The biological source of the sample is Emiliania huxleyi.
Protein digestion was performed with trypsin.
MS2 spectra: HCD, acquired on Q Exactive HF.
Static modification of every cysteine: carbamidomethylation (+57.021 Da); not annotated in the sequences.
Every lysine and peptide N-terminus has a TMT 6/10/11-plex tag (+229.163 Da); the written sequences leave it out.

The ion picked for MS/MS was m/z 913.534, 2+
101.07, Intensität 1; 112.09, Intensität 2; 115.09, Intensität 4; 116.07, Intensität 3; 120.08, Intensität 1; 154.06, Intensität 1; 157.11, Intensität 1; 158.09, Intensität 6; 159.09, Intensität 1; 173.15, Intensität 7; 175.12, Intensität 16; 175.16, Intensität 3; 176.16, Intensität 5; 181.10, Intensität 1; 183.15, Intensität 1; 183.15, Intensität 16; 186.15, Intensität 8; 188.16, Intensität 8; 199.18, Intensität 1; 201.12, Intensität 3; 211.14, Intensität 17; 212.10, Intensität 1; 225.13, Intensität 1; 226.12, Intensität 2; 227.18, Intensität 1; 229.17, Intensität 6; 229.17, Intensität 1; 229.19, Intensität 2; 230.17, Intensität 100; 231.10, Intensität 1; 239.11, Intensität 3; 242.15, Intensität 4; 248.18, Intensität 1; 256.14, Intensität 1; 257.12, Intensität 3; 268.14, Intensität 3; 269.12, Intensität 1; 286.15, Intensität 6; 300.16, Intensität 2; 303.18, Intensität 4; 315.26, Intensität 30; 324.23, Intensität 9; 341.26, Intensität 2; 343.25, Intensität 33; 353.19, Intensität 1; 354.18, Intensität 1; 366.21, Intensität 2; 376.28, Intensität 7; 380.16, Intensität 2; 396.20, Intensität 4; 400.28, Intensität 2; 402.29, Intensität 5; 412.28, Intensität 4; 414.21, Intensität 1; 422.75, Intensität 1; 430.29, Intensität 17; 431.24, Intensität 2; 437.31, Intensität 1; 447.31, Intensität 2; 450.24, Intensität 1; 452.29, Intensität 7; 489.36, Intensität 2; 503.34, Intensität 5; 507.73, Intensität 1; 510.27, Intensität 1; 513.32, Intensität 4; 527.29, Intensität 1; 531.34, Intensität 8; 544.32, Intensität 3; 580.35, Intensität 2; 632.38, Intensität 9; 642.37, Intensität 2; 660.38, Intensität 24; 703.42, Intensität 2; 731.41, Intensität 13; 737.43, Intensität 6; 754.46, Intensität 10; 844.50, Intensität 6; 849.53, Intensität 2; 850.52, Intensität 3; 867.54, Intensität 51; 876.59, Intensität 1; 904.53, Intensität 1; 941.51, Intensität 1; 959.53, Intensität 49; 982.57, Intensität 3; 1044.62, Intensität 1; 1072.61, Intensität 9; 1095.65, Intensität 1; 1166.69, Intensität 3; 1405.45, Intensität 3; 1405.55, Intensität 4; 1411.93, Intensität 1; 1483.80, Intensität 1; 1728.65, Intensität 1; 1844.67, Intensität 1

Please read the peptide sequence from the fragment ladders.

The 2+ precursor ion, m/z 913.534, has neutral mass 1825.053 Da.

Here is the y series, read from the C-terminus and starting from water plus a proton (19.018):
y1 175.12: +156.10 = R
y2 303.18: +128.06 = Q
y3 431.24: +128.06 = Q
y4 544.32: +113.08 = L/I
y6 754.46: +210.14 = possibly L/I + P
y7 867.54: +113.08 = L/I
y8 982.57: +115.03 = D
y9 1095.65: +113.08 = L/I
y10 1166.69: +71.04 = A
y 1483.80: +317.11 = possibly M + W
Last y ion to MH+: 342.26 = L/I with the terminal +229.16

b series read N-terminus first; origin at a proton (1.007):
b1 343.25: +342.24 = L/I with the terminal +229.16
b2 430.29: +87.04 = S
b3 531.34: +101.05 = T
b4 660.38: +129.04 = E
b5 731.41: +71.03 = A
b6 844.50: +113.09 = L/I
b7 959.53: +115.03 = D
b8 1072.61: +113.08 = L/I

So far the sequence reads LSTEALDL[210.14 Da]LQQR, with masses in place of the unread parts. Each L may be isoleucine.

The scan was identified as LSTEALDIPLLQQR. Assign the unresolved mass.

Gap 210.14 -> PL (210.137)
Total: 1825.051 Da calculated, 1825.053 Da from the precursor.

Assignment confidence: near certain
Fragment matches: {"y(1)+": 175.12, "y(2)+": 303.18, "y(3)+": 431.24, "y(4)+": 544.32, "y(6)+": 754.46, "y(7)+": 867.54, "y(8)+": 982.57, "y(9)+": 1095.65, "y(10)+": 1166.69, "y(13)+": 1483.80, "b(1)+": 343.25, "b(2)+": 430.29, "b(3)+": 531.34, "b(4)+": 660.38, "b(5)+": 731.41, "b(6)+": 844.50, "b(7)+": 959.53, "b(8)+": 1072.61, "y(1)-H2O+": 157.11, "y(1)-NH3+": 158.09, "y(2)-NH3+": 286.15, "y(3)-NH3+": 414.21, "y(4)-NH3+": 527.29, "y(6)-NH3+": 737.43, "y(7)-NH3+": 850.52, "b(2)-H2O+": 412.28, "b(3)-H2O+": 513.32, "b(4)-H2O+": 642.37, "b(7)-H2O+": 941.51, "a(1)+": 315.26, "a(2)+": 402.29, "a(3)+": 503.34, "a(4)+": 632.38, "a(5)+": 703.42, "a(8)+": 1044.62, "parent-H2O++": 904.53, "int. IP-CO": 183.15, "int. LL-CO": 199.18, "int. IP": 211.14, "int. LL": 227.18, "int. TE": 231.10, "int. LQ": 242.15, "int. QQ": 257.12, "int. ALD": 300.16, "int. IPL": 324.23, "int. IPLL": 437.31, "int. PLLQ": 452.29, "int. PLLQQ": 580.35, "imm. Q": 101.07, "imm. R-NH3": 112.09, "whole tag": 230.17}